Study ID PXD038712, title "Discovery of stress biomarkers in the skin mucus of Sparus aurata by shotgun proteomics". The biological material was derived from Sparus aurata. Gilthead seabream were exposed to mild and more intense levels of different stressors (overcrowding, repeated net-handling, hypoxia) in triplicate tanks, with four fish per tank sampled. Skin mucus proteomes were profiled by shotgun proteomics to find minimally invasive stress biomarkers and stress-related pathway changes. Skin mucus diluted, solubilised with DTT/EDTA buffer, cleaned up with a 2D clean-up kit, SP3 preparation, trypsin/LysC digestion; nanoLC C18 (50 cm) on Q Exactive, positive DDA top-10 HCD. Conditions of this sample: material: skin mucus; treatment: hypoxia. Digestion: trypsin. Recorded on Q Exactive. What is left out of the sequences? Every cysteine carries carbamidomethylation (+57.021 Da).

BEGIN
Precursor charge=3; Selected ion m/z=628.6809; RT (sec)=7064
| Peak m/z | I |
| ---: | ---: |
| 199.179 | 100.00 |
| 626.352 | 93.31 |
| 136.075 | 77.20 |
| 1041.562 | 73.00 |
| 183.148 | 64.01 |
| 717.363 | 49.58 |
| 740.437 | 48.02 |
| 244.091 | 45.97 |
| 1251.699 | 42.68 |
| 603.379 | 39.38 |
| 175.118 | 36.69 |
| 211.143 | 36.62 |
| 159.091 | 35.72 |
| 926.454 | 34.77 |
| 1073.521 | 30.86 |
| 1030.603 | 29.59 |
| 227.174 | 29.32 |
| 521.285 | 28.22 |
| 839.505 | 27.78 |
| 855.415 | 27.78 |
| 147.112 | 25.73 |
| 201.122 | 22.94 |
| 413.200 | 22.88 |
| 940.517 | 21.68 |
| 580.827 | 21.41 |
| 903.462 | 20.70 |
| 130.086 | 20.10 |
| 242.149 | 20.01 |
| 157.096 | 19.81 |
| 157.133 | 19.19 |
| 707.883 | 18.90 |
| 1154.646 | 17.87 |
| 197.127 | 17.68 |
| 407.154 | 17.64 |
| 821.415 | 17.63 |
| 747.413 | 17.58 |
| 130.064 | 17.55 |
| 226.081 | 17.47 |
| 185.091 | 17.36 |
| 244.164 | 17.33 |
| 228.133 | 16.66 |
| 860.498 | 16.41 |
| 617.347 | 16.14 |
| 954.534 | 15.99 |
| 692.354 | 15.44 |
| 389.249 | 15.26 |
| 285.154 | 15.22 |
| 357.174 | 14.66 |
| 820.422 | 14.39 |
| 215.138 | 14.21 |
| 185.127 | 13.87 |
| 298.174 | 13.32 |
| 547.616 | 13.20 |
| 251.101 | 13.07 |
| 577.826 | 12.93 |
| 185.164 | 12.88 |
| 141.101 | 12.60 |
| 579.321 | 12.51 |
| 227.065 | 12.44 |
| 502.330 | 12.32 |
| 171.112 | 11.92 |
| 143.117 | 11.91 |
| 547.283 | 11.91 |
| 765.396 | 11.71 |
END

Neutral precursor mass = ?
First m/z − 1.00728, then × 3: 1883.021 Da.

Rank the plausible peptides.
LLQDYPISDVHTILTR - firm, 99%

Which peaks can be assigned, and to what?
136.075 immonium Y, 175.118 y1, 183.148 internal-PI-CO, 197.127 internal-TI-H2O, 199.179 a2, 201.122 internal-IS, 211.143 internal-PI, 215.138 internal-TI, 227.174 b2, 242.149 internal-LQ, 244.091 internal-QD, 298.174 internal-PIS, 357.174 internal-LQD, 389.249 y3, 407.154 internal-QDY, 413.200 internal-PISD, 502.330 y4, 521.285 y9++, 577.826 y10++, 603.379 y5, 617.347 y11-H2O++, 626.352 y11++, 707.883 y12++, 740.437 y6, 765.396 y13++, 820.422 y14-H2O++, 839.505 y7, 954.534 y8, 1041.562 y9, 1154.646 y10, 1251.699 y11